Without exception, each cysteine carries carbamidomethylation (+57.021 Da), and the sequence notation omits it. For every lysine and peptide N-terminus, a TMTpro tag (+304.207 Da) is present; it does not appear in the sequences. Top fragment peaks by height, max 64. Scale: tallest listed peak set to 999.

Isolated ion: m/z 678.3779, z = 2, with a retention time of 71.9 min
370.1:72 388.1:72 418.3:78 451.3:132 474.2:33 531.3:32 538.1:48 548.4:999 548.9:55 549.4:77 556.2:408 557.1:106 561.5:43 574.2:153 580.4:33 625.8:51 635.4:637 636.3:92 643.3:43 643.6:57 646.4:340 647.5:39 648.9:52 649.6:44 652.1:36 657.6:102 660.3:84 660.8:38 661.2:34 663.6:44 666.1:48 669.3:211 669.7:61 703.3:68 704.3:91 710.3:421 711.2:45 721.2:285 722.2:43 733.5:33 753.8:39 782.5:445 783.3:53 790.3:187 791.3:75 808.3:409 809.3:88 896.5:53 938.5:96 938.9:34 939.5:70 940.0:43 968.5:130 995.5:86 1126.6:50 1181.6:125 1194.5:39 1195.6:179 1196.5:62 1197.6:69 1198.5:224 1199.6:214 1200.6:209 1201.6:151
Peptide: LLDSYVGER - confident
Elemental formula: C54[13C]7H99N13[15N]2O19 | Precursor mass error: -0.3 ppm | Matched intensity: 24% | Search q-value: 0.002 | Species: Streptomyces formicae | Neutral mass: 1354.741 Da
Annotation:
418.3: b1+
531.3: b2+
646.4: b3+
647.5: b3+ isotope
669.3: p-H2O++
710.3: y6+
711.2: y6+ isotope
733.5: b4+
808.3: y7-NH3+
809.3: y7-NH3+ isotope
896.5: b5+
938.5: y8+
995.5: b6+
1181.6: b8+

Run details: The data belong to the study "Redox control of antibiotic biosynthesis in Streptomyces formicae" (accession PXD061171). The biological material was derived from Streptomyces formicae. Sample conditions: material: whole-cell biomass; medium: SFM agar; time: 5 days growth. The protease used was trypsin. Data were collected with CID fragmentation on Orbitrap Eclipse. The fragment scans are low resolution (about ±0.5 m/z).